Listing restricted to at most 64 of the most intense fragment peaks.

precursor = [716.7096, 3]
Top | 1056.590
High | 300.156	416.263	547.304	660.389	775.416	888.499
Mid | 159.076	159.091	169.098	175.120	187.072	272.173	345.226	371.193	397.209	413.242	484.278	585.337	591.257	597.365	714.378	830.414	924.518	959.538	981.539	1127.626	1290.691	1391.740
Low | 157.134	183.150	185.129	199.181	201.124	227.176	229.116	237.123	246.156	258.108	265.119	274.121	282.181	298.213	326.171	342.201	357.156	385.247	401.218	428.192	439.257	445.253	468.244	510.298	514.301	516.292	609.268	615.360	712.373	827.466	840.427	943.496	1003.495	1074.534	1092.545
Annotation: y10 1056.590; y7 775.416; y5 547.304; y6 660.389; b3 300.156; y8 888.499; y4 416.263; int PALD 397.209; y9 959.538; y11 1127.626; b2 187.072; int AP 169.098; y1 175.120; y12 1290.691; b5 484.278; y18++ 981.539; b4 413.242; y3 345.226; a2 159.076; imm W 159.091; y13 1391.740; int LA 185.129; y2 246.156; b10-H2O 1074.534; a4 385.247; int LDL 342.201; b8-H2O 840.427; int LL-CO 199.181; int TY 265.119; int PAL 282.181; int LL 227.176; int LLA 298.213; b10 1092.545; int LA-CO 157.134; int PALDL 510.298; int TY-CO 237.123; b9-H2O 1003.495; int SW 274.121
Best match: GELLASWTYAPALDLMAVAR
Confidence in the match: 99%
Modified residues: none
Theoretical neutral mass: 2147.1085 Da
Precursor mass error: -0.7 ppm
Share of listed intensity explained: 79%
Cleavages seen: 17 of 19
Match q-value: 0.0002
From protein: inositol-phosphate phosphatase (suhB1, A0ABY3YVV2)
Residues: 145-164
Measured neutral mass: 2147.107 Da

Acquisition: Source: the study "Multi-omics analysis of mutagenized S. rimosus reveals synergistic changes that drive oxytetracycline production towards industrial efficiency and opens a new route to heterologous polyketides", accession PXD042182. Species sampled: Streptomyces rimosus subsp. rimosus. Recorded for this sample: material: cells. Protease: trypsin. Instrument: Q Exactive HF. These are deconvoluted peaks, so an ion of higher charge, the precursor included, can appear at its 1+ m/z.